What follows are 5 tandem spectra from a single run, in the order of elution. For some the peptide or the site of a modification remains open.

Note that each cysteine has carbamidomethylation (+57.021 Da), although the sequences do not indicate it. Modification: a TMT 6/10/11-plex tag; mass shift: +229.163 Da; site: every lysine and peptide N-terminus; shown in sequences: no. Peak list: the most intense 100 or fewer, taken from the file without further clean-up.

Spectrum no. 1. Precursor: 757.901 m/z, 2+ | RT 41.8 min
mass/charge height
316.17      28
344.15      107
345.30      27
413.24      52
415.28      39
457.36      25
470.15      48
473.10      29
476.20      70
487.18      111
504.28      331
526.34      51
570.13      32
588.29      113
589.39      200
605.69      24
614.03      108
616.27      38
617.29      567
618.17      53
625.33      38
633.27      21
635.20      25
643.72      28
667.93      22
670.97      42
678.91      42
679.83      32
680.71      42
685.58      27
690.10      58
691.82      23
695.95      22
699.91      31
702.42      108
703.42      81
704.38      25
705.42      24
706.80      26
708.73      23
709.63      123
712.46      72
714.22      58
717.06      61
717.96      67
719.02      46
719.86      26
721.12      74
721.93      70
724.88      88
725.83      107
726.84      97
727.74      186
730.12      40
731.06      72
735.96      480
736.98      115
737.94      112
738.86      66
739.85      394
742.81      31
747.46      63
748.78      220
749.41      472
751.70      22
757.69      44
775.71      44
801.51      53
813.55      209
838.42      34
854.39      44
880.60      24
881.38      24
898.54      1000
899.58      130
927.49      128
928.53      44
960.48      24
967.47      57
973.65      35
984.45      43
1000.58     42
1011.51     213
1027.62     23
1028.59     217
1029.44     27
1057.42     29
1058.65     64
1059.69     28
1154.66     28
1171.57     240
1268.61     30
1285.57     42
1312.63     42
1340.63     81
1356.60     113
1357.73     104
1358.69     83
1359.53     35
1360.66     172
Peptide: NCLPVNTPQSR
Match probability: 99%
Mods: only the fixed ones
Formula: C60[13C]4H108N19[15N]O20S
Protein match: Transmembrane protein 131-like (TMEM131L, A2VDJ0)
Species: Homo sapiens
Observed mass: 1513.787 Da
Order taken from the database: P8-S10
Matched peaks:
* 316.17 = a1
* 344.15 = b1
* 476.20 = a2
* 487.18 = b2-17 or y4
* 504.28 = b2
* 588.29 = y5
* 589.39 = a3
* 617.29 = b3
* 618.17 = b3+i
* 702.42 = y6
* 748.78 = precursor-18^2
* 801.51 = y7
* 813.55 = b5
* 898.54 = y8
* 899.58 = y8+i
* 927.49 = b6
* 928.53 = b6+i
* 1000.58 = a7
* 1011.51 = y9
* 1028.59 = b7
* 1029.44 = b7+i
* 1171.57 = y10
* 1312.63 = a10
* 1340.63 = b10

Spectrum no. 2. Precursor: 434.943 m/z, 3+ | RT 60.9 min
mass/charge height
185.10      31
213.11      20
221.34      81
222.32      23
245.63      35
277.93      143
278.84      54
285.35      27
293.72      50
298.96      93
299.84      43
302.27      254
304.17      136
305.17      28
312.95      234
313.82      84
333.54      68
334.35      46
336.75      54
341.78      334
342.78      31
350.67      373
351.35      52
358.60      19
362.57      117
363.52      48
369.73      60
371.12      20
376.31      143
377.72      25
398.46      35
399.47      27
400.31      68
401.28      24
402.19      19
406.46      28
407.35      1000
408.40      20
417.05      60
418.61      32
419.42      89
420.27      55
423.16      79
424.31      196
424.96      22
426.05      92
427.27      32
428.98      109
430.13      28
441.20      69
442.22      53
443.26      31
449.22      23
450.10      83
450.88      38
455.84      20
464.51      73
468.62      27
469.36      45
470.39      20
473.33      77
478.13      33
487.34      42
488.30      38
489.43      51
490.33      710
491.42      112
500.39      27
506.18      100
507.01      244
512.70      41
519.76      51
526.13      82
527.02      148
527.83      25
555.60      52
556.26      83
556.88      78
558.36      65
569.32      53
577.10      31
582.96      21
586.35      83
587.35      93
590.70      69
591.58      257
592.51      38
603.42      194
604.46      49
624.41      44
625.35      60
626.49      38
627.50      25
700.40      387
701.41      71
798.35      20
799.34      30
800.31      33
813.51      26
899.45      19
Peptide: EVEILNK
Match probability: 35%
Next best: YPPINLK [25%]; AAQSLLNK [20%]
The evidence is split between these peptides.
Observed mass: 1301.807 Da
Matched peaks, assuming the first:
* 302.27 = y3^2
* 341.78 = b4-18^2
* 350.67 = b4^2
* 376.31 = y1
* 407.35 = b5^2
* 428.98 = precursor-18^3
* 490.33 = y2
* 491.42 = y2+i
* 569.32 = b3-18
* 586.35 = y3-17
* 587.35 = b3
* 603.42 = y3
* 604.46 = y3+i
* 700.40 = b4
* 701.41 = b4+i
* 813.51 = b5

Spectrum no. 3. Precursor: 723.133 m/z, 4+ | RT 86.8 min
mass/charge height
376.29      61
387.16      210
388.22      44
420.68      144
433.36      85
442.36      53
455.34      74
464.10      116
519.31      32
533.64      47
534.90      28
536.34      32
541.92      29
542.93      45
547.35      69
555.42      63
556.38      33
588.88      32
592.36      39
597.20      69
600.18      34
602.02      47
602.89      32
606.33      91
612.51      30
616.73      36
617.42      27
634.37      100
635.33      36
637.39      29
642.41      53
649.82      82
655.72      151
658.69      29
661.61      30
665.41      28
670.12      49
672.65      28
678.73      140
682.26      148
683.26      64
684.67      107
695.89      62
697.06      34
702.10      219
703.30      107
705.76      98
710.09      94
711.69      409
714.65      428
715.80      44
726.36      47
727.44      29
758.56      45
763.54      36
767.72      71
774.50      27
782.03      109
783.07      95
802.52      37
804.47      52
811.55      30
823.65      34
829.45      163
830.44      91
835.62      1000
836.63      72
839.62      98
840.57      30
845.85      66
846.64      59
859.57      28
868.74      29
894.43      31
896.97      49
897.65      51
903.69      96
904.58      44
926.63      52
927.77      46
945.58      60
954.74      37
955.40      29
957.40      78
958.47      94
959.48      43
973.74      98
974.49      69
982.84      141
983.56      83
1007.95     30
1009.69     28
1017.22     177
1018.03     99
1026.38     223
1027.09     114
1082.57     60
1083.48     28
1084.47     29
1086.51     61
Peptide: LVLGNLSGTDQLSCNSEQKPDR
Match probability: 99%
Mods: only the fixed ones
Formula: C115[13C]8H207N33[15N]2O42S
Protein match: Tyrosine-protein phosphatase non-receptor type 13 (PTPN13, Q12923)
Species: Homo sapiens
Observed mass: 2888.503 Da
Order taken from the database: L1-V2, N5-L6, D10-Q11, L12-K19, P20-R22
Matched peaks:
* 387.16 = y3
* 388.22 = y3+i
* 442.36 = b2
* 555.42 = b3
* 612.51 = b4
* 684.67 = y16^3
* 711.69 = b12-18^2
* 782.03 = y11^2
* 835.62 = b14-18^2
* 839.62 = b6
* 840.57 = b6+i
* 903.69 = y13^2
* 926.63 = b7
* 982.84 = y15^2
* 983.56 = b8
* 1017.22 = y16-18^2
* 1026.38 = y16^2

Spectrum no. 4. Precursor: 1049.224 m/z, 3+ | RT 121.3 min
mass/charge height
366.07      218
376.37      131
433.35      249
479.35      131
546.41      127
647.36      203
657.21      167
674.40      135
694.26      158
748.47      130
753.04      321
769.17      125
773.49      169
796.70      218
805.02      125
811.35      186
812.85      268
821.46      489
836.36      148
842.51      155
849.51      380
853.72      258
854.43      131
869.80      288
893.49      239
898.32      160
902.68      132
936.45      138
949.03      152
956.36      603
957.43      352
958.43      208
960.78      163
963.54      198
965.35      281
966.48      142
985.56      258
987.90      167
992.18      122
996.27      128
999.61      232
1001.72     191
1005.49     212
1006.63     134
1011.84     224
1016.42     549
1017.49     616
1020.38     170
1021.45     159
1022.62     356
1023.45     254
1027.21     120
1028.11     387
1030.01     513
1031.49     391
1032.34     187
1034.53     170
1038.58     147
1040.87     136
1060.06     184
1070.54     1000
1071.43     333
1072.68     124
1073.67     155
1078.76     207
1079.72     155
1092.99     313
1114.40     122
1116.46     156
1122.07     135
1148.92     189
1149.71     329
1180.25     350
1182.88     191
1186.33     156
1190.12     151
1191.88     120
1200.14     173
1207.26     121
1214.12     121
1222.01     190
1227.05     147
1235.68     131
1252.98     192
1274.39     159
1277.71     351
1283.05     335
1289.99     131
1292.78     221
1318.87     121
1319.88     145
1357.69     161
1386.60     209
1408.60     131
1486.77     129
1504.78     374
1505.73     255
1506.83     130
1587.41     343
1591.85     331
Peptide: ELNFSHLPSNSVSPGDCLLTTTLGK
Match probability: 99%
Mods: only the fixed ones
Formula: C132[13C]8H227N33[15N]2O44S
Protein match: RecQ-like DNA helicase BLM (BLM, P54132)
Species: Homo sapiens
Observed mass: 3144.650 Da
Order taken from the database: E1-F4, S5-H6, P8-V12, P14-D16, C17-L18
Matched peaks:
* 376.37 = y1
* 433.35 = y2
* 479.35 = b6^2
* 546.41 = y3
* 647.36 = y4
* 748.47 = y5
* 753.04 = y12^2
* 796.70 = y13^2
* 821.46 = b13^2
* 849.51 = y6
* 956.36 = b16^2
* 1038.58 = y18^2
* 1070.54 = b7
* 1071.43 = b7+i
* 1092.99 = b18^2
* 1207.26 = y21^2
* 1235.68 = y9
* 1504.78 = y12
* 1505.73 = y12+i
* 1591.85 = y13

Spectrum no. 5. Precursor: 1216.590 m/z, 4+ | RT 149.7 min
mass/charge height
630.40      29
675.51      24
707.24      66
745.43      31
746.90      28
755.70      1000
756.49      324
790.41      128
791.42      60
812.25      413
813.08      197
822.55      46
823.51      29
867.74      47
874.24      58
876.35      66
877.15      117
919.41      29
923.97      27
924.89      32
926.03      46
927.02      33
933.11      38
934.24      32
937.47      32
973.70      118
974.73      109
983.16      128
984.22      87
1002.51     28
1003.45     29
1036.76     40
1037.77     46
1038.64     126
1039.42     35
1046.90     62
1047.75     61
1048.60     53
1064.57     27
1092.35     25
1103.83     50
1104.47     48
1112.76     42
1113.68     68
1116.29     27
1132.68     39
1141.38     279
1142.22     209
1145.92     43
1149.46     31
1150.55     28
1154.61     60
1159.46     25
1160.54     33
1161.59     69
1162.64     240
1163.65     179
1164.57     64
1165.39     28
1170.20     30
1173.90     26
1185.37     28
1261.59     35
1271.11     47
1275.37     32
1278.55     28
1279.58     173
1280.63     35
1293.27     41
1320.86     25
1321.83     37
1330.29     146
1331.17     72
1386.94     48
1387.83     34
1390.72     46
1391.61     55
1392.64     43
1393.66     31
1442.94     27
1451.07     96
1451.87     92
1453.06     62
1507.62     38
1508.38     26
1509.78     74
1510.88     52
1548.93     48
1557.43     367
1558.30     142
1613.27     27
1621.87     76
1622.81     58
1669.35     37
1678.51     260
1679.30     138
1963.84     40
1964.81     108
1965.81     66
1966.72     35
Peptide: TEGLCPDSATEEEDTVELTEFGMQNVEIPHLPQDFEVAK
Match probability: 99%
Mods: only the fixed ones
Formula: C205[13C]8H330N48[15N]2O75S2
Protein match: Protein mono-ADP-ribosyltransferase PARP4 (PARP4, Q9UKK3)
Species: Homo sapiens
Observed mass: 4862.331 Da
Order taken from the database: T1-L4, P6-D7, S8-A9, E12-V16, E17-T19, E20-F21, G22-Q24, N25-E27, P29-L31, P32-Q33, E36-K39
Matched peaks:
* 630.40 = b4
* 675.51 = y4
* 755.70 = y11^2
* 790.41 = b5
* 791.42 = b5+i
* 812.25 = y12^2
* 822.55 = y5
* 823.51 = y5+i
* 937.47 = y6
* 983.16 = y15^2
* 1002.51 = b7
* 1141.38 = y18^2
* 1160.54 = b9
* 1162.64 = y8
* 1163.65 = y8+i
* 1261.59 = b10
* 1279.58 = y20^2
* 1390.72 = b11
* 1451.07 = y23^2
* 1509.78 = y11
* 1510.88 = y11+i
* 1964.81 = y15
* 1965.81 = y15+i

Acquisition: The sample material stems from Homo sapiens. Sample conditions: fraction: 18. Proteolysis: trypsin. Spectra from Orbitrap Fusion Lumos, fragmentation method CID. Expect fragment mass errors of up to 0.5 m/z.